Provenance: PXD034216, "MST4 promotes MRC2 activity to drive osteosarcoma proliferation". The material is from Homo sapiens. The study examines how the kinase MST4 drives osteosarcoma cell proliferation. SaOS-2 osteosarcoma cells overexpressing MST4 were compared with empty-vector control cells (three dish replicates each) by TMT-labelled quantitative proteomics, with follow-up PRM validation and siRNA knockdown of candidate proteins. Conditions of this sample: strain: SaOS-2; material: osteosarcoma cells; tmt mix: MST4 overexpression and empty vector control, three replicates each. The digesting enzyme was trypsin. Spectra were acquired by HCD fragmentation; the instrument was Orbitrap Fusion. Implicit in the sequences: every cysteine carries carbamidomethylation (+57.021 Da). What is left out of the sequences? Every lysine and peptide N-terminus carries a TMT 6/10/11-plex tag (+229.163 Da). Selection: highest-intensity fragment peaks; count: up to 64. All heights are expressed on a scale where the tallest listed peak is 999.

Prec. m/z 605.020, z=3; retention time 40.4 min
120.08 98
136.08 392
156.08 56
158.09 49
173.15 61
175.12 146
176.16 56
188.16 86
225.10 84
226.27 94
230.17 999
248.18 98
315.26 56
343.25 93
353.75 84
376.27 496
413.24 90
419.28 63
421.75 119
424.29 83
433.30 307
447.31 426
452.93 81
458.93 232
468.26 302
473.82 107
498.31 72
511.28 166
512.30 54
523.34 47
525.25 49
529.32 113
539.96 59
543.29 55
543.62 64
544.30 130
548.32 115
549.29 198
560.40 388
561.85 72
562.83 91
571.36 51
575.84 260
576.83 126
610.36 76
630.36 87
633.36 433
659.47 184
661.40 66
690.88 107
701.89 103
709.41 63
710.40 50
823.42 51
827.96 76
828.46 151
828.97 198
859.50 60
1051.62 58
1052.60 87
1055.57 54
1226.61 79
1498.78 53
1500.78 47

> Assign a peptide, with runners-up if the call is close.
KFMGTELN(deam)GK [99%]

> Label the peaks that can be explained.
120.08 = immonium F | 230.17 = whole tag | 376.27 = y1 | 433.30 = y2 | 512.30 = b5++ | 548.32 = y3 | 576.83 = b6++ | 633.36 = b7++ | 661.40 = y4 | 690.88 = b8++ | 710.40 = b9-H2O++ | 1226.61 = y9

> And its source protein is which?
D-3-phosphoglycerate dehydrogenase (PHGDH, O43175), residues 137 to 146.